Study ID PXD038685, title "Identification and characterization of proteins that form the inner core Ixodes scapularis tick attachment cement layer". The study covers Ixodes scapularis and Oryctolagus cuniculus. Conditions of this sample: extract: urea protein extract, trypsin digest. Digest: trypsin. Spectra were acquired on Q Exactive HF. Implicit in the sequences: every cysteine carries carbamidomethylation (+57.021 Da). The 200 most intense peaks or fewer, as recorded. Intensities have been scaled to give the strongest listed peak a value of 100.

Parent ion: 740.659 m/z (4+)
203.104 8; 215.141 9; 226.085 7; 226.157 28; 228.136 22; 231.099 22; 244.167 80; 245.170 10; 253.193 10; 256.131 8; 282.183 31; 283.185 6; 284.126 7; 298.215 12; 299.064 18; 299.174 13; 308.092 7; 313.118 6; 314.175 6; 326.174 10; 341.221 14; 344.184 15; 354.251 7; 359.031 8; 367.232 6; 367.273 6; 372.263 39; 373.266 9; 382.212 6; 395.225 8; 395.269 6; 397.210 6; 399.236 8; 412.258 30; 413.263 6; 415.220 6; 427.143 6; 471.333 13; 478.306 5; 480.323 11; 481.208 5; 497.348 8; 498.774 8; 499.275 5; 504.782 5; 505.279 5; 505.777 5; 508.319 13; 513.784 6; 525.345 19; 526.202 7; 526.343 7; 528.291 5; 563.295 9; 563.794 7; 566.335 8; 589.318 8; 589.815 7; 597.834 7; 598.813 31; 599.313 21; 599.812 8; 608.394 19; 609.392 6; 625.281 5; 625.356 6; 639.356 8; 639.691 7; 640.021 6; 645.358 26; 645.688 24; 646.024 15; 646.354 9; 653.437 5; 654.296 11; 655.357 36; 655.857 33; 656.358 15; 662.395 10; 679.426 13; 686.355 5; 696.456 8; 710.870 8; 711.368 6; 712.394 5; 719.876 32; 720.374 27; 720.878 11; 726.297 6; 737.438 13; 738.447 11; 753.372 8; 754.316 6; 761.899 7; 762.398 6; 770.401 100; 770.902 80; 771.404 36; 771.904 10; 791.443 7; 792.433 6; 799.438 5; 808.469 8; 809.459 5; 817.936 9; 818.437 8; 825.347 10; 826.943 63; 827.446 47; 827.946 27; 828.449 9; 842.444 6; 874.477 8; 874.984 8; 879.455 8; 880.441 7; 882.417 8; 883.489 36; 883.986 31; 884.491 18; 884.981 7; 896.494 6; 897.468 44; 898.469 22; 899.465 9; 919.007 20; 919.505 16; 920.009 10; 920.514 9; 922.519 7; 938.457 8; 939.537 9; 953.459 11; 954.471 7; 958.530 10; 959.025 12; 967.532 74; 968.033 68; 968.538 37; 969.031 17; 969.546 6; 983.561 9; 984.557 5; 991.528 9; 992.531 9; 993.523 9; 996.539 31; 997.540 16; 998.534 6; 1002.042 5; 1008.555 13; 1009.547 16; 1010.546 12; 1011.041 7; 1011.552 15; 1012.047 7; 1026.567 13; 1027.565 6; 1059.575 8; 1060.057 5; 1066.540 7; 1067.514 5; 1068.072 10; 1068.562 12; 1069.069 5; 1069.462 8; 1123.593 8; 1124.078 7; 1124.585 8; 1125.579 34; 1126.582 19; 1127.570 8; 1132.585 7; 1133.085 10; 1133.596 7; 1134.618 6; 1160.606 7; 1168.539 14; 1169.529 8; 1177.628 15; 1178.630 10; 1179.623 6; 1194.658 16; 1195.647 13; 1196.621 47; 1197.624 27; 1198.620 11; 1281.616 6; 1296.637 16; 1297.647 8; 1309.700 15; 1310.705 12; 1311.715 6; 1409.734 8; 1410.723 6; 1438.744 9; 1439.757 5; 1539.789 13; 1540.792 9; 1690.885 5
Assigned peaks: 244.167 -> y2 +PK, 372.263 -> y3 +K, 471.333 -> y4 +V, 608.394 -> y5 +H, 737.438 -> y6 +E, 897.468 -> y7 +C, 996.539 -> y8 +V, 498.774 -> y8 2+, 1125.579 -> y9 +E, 563.295 -> y9 2+, 1196.621 -> y10 +A, 598.813 -> y10 2+, 1309.700 -> y11 +L, 655.357 -> y11 2+, 1438.744 -> y12 +E, 719.876 -> y12 2+, 1539.789 -> y13 +T, 770.401 -> y13 2+, 826.943 -> y14 2+ +L, 883.489 -> y15 2+ +L, 919.007 -> y16 2+ +A, 967.532 -> y17 2+ +P, 645.358 -> y17 3+, 1068.072 -> y19 2+ +NS, 1132.585 -> y20 2+ +E, 298.215 -> b3 +LAL, 412.258 -> b4 +N, 525.345 -> b5 +L, 939.537 -> b8 +K[+43.0058]EN, 1026.567 -> b9 +S, 513.784 -> b9 2+, 1194.658 -> b11 +PA, 597.834 -> b11 2+, 226.157 -> y2-H2O, 354.251 -> y3-H2O, 879.455 -> y7-H2O, 880.441 -> y7-NH3, 710.870 -> y12-H2O 2+, 817.936 -> y14-H2O 2+, 874.477 -> y15-H2O 2+, 958.530 -> y17-H2O 2+, 1002.042 -> y18-H2O 2+, 1123.593 -> y20-H2O 2+, 1124.078 -> y20-NH3 2+, 508.319 -> b5-NH3, 679.426 -> b6-NH3, 808.469 -> b7-NH3, 1008.555 -> b9-H2O, 1009.547 -> b9-NH3, 504.782 -> b9-H2O 2+, 505.279 -> b9-NH3 2+, 1177.628 -> b11-NH3, 497.348 -> a5, 203.104 -> TE-CO internal, 215.141 -> LT internal, 228.136 -> LN internal, 231.099 -> TE internal, 256.131 -> SPA internal, 282.183 -> PAL internal, 299.174 -> ALN internal, 314.175 -> ELA internal, 326.174 -> LTE-H2O internal, 341.221 -> LNL internal, 344.184 -> LTE internal, 395.269 -> PALL internal, 399.236 -> NLK[+43.0058] internal, 415.220 -> TELA internal, 427.143 -> CEH internal, 245.170 -> y2 13C, 283.185 -> PAL internal 13C, 373.266 -> y3 13C, 413.263 -> b4 13C, 499.275 -> y8 2+ 13C, 505.777 -> b9-NH3 2+ 13C, 563.794 -> y9 2+ 13C, 599.313 -> y10 2+ 13C, 599.812 -> y10 2+ 13C2, 609.392 -> y5 13C, 645.688 -> y17 3+ 13C, 646.024 -> y17 3+ 13C2, 646.354 -> y17 3+ 13C3, 655.857 -> y11 2+ 13C, 656.358 -> y11 2+ 13C2, 711.368 -> y12-H2O 2+ 13C, 720.374 -> y12 2+ 13C, 720.878 -> y12 2+ 13C2, 738.447 -> y6 13C, 770.902 -> y13 2+ 13C, 771.404 -> y13 2+ 13C2, 771.904 -> y13 2+ 13C3, 818.437 -> y14-H2O 2+ 13C, 827.446 -> y14 2+ 13C, 827.946 -> y14 2+ 13C2, 828.449 -> y14 2+ 13C3, 874.984 -> y15-H2O 2+ 13C, 883.986 -> y15 2+ 13C, 884.491 -> y15 2+ 13C2, 898.469 -> y7 13C, 899.465 -> y7 13C2, 919.505 -> y16 2+ 13C, 920.009 -> y16 2+ 13C2, 920.514 -> y16 2+ 13C3, 959.025 -> y17-H2O 2+ 13C, 968.033 -> y17 2+ 13C, 968.538 -> y17 2+ 13C2, 969.031 -> y17 2+ 13C3, 997.540 -> y8 13C, 1010.546 -> b9-NH3 13C, 1011.552 -> b9-NH3 13C2, 1027.565 -> b9 13C, 1124.585 -> y20-NH3 2+ 13C, 1126.582 -> y9 13C, 1133.085 -> y20 2+ 13C, 1133.596 -> y20 2+ 13C2, 1178.630 -> b11-NH3 13C, 1179.623 -> b11-NH3 13C2, 1197.624 -> y10 13C, 1198.620 -> y10 13C2, 1310.705 -> y11 13C, 1311.715 -> y11 13C2, 1439.757 -> y12 13C, 1540.792 -> y13 13C
Rank 1: LALNLK[+43.0058]ENSPALLTELAEVCEHVKPK
Chance of being right: 85%
Runners-up: nothing close
Mods: carbamylation on K6 | Monoisotopic mass: 2958.5848 Da | Matched intensity: 79% | Cleavages seen: 22 of 25 | Order not fixed by the main ion series: L1-L3, P25-K26